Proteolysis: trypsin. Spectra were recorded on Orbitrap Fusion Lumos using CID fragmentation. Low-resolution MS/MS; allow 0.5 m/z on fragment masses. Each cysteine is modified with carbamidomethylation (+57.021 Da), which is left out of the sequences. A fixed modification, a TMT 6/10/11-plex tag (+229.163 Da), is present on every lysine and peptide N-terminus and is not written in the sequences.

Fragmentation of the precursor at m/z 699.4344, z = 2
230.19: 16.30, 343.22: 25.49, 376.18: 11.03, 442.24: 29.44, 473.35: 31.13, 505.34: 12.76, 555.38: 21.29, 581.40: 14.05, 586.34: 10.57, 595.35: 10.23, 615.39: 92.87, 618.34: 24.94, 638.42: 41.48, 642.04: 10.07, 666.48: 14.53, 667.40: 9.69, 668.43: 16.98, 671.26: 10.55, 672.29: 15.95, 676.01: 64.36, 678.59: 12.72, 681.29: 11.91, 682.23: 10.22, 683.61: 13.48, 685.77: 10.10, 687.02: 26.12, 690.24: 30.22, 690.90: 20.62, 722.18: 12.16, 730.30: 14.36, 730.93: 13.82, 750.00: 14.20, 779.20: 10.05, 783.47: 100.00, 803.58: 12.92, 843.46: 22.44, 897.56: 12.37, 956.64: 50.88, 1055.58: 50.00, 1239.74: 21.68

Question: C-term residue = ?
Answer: R, that is, arginine.

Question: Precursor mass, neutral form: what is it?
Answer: The neutral mass is 1396.854 Da, from (m/z − 1.00728) × 2.

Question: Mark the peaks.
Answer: 615.39 is y_5; 730.30 is y_6 +D; 843.46 is y_7 +L; 956.64 is y_8 +L; 1055.58 is y_9 +V; 343.22 is b_1 +L; 442.24 is b_2 +V; 555.38 is b_3 +L; 668.43 is b_4 +L; 783.47 is b_5 +D; 897.56 is b_6 +N; 690.24 is p-H2O++

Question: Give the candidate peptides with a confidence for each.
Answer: LVLLDNLNVR, high